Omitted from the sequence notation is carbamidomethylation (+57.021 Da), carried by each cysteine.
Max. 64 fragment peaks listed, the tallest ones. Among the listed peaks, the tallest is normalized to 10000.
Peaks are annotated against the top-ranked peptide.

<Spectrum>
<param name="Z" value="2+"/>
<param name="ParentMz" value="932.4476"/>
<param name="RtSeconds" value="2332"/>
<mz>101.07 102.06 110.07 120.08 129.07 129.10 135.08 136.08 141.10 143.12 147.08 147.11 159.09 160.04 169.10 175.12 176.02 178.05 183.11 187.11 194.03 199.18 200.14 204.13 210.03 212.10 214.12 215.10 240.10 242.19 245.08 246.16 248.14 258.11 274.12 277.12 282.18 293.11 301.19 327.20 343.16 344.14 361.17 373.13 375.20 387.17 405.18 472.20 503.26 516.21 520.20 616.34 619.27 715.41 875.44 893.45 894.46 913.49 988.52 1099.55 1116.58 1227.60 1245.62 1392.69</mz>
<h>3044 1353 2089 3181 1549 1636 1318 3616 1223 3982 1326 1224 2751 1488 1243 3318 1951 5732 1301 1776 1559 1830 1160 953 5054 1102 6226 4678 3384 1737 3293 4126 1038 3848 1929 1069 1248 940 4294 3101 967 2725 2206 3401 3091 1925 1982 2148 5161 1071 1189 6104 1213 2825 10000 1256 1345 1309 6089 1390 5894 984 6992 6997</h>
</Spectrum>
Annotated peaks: 175.12 y(1)+; 246.16 y(2)+; 375.20 y(3)+; 503.26 y(4)+; 616.34 y(5)+; 715.41 y(6)+; 875.44 y(7)+; 988.52 y(8)+; 1116.58 y(9)+; 1245.62 y(10)+; 1392.69 y(11)+; 215.10 b(2)+; 344.14 b(3)+; 472.20 b(4)+; 619.27 b(5)+; 1099.55 y(9)-NH3+; 1227.60 y(10)-H2O+; 187.11 a(2)+; 240.10 internal EQ-H2O; 245.08 internal DE; 258.11 internal EQ; 274.12 internal LC; 277.12 internal FE; 373.13 internal DEQ; 387.17 internal EQF-H2O; 405.18 internal EQF; 520.20 internal DEQF; 101.07 imm(Q); 102.06 imm(E); 120.08 imm(F)
Candidates, best first:
- VDEQFEQLCVLQEAR (confidence 0.99)
Formula: C79H126N22O28S | Precursor mass error: -1.4 ppm | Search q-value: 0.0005 | Order not shown by the fragments: V1-D2

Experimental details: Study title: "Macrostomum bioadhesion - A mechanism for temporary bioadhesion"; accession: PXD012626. Sampled organism(s): Macrostomum lignano. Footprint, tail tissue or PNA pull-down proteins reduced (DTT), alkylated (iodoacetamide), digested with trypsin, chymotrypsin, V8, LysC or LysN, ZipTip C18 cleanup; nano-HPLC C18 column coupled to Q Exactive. Proteins were proteolysed with trypsin. Fragment spectra were generated by HCD and measured on Q Exactive.